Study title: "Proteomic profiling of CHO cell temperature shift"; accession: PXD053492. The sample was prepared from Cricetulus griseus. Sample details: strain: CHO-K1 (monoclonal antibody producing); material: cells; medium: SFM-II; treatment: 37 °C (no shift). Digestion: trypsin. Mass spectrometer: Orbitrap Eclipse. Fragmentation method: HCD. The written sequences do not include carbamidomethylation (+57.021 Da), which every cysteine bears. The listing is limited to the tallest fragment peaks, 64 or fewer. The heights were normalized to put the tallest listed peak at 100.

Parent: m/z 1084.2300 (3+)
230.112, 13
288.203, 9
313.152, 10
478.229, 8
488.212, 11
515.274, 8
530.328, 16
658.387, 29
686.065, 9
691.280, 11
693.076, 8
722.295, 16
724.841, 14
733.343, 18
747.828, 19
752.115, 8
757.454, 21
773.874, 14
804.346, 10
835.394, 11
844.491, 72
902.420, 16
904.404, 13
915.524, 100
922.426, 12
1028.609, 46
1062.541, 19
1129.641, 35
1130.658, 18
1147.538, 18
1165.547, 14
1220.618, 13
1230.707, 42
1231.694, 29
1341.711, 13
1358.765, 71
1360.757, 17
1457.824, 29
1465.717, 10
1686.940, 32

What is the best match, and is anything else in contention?
#1 M(ox)ASSLSELSGSVAQTVTQVQTTLASVQELLR (confident, 99%)

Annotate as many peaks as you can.
* 230.11 = int QT
* 288.20 = y2
* 488.21 = b5-H2O
* 530.33 = y4
* 658.39 = y5
* 722.30 = b7
* 757.45 = y6
* 835.39 = b8
* 844.49 = y7
* 904.40 = b9-H2O
* 915.52 = y8
* 922.43 = b9
* 1028.61 = y9
* 1129.64 = y10
* 1147.54 = b12-H2O
* 1165.55 = b12
* 1230.71 = y11
* 1358.77 = y12
* 1457.82 = y13
* 1686.94 = y15

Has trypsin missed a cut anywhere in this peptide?
There are none.

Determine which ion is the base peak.
The annotation at m/z 915.524 is y8, which stands for the last 8 residues (ASVQELLR), charge 1+.